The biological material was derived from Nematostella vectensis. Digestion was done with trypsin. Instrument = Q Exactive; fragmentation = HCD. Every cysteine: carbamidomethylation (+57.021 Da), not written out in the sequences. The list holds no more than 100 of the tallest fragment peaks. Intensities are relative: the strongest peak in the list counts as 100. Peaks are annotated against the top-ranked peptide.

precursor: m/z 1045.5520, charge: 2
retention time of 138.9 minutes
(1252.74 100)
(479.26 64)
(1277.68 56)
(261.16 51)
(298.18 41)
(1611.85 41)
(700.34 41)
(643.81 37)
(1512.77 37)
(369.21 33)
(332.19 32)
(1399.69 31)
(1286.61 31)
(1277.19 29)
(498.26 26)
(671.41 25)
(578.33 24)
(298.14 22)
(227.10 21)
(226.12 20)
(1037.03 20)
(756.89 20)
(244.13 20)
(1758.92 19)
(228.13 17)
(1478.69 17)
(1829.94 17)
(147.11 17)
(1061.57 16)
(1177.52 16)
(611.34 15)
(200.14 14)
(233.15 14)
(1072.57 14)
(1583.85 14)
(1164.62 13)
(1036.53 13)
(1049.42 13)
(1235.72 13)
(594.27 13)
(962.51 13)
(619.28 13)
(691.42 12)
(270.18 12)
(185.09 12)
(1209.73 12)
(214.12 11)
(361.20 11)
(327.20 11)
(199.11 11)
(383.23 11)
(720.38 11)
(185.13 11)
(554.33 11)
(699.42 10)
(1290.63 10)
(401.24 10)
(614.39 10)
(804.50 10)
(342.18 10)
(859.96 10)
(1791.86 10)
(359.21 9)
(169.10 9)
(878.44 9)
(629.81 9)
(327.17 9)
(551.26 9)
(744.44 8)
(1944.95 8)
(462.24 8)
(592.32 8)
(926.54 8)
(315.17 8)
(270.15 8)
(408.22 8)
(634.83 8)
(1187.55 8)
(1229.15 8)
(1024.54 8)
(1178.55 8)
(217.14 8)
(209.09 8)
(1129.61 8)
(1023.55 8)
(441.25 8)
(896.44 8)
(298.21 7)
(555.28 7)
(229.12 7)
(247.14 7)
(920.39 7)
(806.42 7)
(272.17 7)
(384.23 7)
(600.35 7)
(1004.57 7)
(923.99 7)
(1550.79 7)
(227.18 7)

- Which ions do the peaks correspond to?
  y1 147.11
y2 261.16
y3 332.19
y4 479.26
y5 578.33
y6 691.42
y7 804.50
y13(2+) 744.44
b10 1187.55
b10(2+) 594.27
b11 1286.61
b11(2+) 643.81
b12 1399.69
b12(2+) 700.34
b13 1512.77
b13(2+) 756.89
b14 1611.85
b14(2+) 806.42
b15 1758.92
b16 1829.94
y2-17 244.13
y3-17 315.17
y4-17 462.24
a2 217.14
a14 1583.85
precursor-17(2+) 1037.03

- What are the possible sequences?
  MLNEDELRDAVLLVFANK 99%

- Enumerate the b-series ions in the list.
  b10, b11, b12, b13, b14, b15 and b16.